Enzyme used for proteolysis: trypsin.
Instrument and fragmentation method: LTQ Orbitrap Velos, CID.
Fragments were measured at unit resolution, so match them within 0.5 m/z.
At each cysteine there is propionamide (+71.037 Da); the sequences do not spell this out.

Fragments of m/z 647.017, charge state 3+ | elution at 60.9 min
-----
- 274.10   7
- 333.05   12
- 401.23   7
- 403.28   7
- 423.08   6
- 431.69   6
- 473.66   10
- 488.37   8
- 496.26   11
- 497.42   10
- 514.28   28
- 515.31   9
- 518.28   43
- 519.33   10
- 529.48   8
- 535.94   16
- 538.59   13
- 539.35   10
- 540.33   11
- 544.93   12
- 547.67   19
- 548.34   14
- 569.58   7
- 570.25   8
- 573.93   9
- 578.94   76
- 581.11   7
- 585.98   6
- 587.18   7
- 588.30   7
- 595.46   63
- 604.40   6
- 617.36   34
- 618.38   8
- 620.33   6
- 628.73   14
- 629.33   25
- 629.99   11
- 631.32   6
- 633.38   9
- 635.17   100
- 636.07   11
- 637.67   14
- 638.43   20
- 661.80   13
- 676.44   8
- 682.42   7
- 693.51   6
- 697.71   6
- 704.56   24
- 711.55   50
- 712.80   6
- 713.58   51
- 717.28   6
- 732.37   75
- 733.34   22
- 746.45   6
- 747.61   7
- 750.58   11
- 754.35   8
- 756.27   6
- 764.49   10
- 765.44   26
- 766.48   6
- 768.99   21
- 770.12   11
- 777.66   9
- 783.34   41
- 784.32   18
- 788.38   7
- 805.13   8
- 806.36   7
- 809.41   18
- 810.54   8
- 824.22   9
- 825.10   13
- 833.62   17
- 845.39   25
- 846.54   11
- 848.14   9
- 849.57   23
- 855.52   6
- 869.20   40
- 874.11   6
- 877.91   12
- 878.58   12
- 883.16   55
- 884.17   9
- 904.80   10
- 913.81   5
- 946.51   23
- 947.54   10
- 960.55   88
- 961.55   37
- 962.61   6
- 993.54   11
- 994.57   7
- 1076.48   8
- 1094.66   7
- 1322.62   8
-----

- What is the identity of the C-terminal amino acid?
  Arginine, written R.

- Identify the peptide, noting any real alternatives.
  1. IASIEPATPLTLDVDEVR	0.99

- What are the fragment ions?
  274.10: y2, 403.28: y3, 488.37: b10-H2O++, 496.26: b5-H2O, 514.28: b5, 515.31: b5 isotope, 518.28: y4, 519.33: y4 isotope, 578.94: y10++, 595.46: b12-H2O++, 604.40: b12++, 617.36: y5, 618.38: y5 isotope, 620.33: y11-H2O++, 629.33: y11++, 661.80: b13++, 682.42: b7, 704.56: y13-H2O++, 711.55: b14++, 713.58: y13++, 732.37: y6, 733.34: y6 isotope, 765.44: b8-H2O, 766.48: b8-H2O isotope, 768.99: b15++ or y14-H2O++, 783.34: b8, 784.32: b8 isotope, 833.62: b16++, 845.39: y7, 846.54: y7 isotope, 874.11: b17-H2O++, 877.91: y16++, 883.16: b17++, 946.51: y8, 947.54: y8 isotope, 993.54: b10, 994.57: b10 isotope, 1094.66: b11, 1322.62: b13

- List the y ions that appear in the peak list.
  y2, y3, y4, y5, y6, y7, y8, y10, y11, y13 and y16.

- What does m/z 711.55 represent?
  m/z 711.55 is assigned as b14++, that is, the first 14 residues (IASIEPATPLTLDV), charge 2+.

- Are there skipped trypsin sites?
  There are none.

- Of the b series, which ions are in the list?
  b5, b7, b8, b10, b11, b12, b13, b14, b16 and b17.